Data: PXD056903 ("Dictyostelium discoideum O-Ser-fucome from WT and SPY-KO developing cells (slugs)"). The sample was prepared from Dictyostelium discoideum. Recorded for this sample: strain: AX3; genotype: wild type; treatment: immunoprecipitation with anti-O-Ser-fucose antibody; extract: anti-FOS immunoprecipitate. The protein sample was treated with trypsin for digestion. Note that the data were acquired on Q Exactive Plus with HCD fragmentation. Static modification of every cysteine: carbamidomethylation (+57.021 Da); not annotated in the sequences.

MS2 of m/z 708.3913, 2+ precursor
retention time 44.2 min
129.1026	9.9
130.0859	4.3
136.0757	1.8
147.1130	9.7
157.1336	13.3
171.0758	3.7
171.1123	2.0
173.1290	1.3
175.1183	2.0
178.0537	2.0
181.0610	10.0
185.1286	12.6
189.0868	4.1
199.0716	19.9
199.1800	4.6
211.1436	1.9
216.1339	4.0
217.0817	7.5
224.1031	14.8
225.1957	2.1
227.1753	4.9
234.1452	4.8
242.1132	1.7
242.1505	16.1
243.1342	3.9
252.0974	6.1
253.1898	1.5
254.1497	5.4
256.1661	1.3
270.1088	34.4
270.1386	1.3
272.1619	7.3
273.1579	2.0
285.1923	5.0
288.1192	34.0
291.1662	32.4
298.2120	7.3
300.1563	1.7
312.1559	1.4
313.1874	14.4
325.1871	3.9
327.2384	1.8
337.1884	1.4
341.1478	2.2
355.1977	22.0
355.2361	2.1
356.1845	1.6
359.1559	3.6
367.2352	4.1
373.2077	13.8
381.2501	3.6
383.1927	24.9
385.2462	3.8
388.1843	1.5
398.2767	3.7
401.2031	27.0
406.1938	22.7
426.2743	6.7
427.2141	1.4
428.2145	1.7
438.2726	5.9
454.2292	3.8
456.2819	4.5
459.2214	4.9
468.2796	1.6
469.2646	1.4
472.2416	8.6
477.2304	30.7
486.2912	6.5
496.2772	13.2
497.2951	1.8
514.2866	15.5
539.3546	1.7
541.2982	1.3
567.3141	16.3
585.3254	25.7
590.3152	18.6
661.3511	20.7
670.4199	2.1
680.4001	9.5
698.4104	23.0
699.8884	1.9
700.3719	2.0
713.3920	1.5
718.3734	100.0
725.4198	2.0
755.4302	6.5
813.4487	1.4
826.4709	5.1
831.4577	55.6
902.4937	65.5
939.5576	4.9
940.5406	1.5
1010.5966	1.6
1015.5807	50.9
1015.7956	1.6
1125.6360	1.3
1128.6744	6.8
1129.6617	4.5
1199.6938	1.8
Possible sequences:
* ESAILALGAIADGSK (near certain, 99%)
Elemental formula: C61H106N16O22 | Calculated monoisotopic mass: 1414.7668 Da | Error: +0.9 ppm | Explained intensity: 83% | Protein: Transportin (tnpo, Q55CQ7) | Taxon: Dictyostelium discoideum | Measured neutral mass: 1414.768 Da
Annotation: [(718.3734, "y8"), (902.4937, "y10"), (831.4577, "y9"), (1015.5807, "y11"), (270.1088, "b3-H2O"), (288.1192, "b3"), (291.1662, "y3"), (477.2304, "y5"), (401.2031, "b4"), (585.3254, "b6"), (383.1927, "b4-H2O"), (698.4104, "b7"), (406.1938, "y4"), (661.3511, "y7"), (199.0716, "b2-H2O"), (590.3152, "y6"), (567.3141, "b6-H2O"), (242.1505, "internal ALG"), (514.2866, "b5"), (313.1874, "internal ALGA"), (373.2077, "a4"), (157.1336, "internal AI-CO"), (496.2772, "b5-H2O"), (185.1286, "internal AI"), (129.1026, "y1-H2O"), (147.1130, "y1"), (680.4001, "b7-H2O"), (217.0817, "b2"), (272.1619, "internal SAI"), (298.2120, "internal AIL"), (755.4302, "b8"), (486.2912, "a5"), (254.1497, "internal SAI-H2O"), (826.4709, "b9"), (459.2214, "y5-H2O"), (227.1753, "internal IL"), (939.5576, "b10"), (234.1452, "y2"), (199.1800, "internal IL-CO"), (130.0859, "y1-NH3"), (189.0868, "a2"), (216.1339, "y2-H2O"), (385.2462, "internal SAIL"), (355.2361, "internal LALG"), (171.1123, "internal LG"), (273.1579, "y3-H2O"), (1199.6938, "y13"), (300.1563, "internal IAD"), (1010.5966, "b11"), (388.1843, "y4-H2O"), (813.4487, "y9-H2O"), (256.1661, "internal AIA")]